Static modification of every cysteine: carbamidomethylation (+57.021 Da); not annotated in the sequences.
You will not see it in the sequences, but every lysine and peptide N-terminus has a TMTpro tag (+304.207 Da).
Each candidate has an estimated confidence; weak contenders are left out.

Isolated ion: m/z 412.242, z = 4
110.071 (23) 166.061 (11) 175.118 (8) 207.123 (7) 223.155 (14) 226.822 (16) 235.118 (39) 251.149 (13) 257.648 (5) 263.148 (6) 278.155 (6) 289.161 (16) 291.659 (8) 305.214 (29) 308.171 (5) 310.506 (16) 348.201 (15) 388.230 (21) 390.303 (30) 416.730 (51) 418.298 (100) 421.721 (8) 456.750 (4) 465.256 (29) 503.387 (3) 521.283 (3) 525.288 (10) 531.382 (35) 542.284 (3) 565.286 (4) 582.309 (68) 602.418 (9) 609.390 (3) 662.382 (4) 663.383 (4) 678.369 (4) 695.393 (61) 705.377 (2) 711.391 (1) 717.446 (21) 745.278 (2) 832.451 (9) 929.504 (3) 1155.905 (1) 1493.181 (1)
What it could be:
#1 LLADPHLGHVNR (almost certain)
Modifications: only the fixed ones
Formula: C67[13C]7H121N21[15N]2O19
Monoisotopic mass: 1644.9385 Da
Intensity explained: 91%
Bonds covered: 11 of 11
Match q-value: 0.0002
Matched peaks: 110.07 -> Imm-H, 175.12 -> y1, 207.12 -> PH-CO internal, 223.16 -> HL-CO internal, 235.12 -> PH internal, 251.15 -> HL internal, 263.15 -> y4²⁺, 278.16 -> y7³⁺, 289.16 -> y2, 291.66 -> y5²⁺, 305.21 -> intact tag, 308.17 -> HLG internal, 310.51 -> y8³⁺, 348.20 -> y6²⁺, 388.23 -> y3, 390.30 -> a1, 416.73 -> y7²⁺, 418.30 -> b1, 465.26 -> y8²⁺, 503.39 -> a2, 525.29 -> y4, 531.38 -> b2, 542.28 -> PHLGH internal, 565.29 -> y5-NH3, 582.31 -> y5, 602.42 -> b3, 678.37 -> y6-NH3, 695.39 -> y6, 717.45 -> b4, 832.45 -> y7, 929.50 -> y8

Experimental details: The enzyme used for digestion was trypsin. Spectra from Orbitrap Fusion Lumos.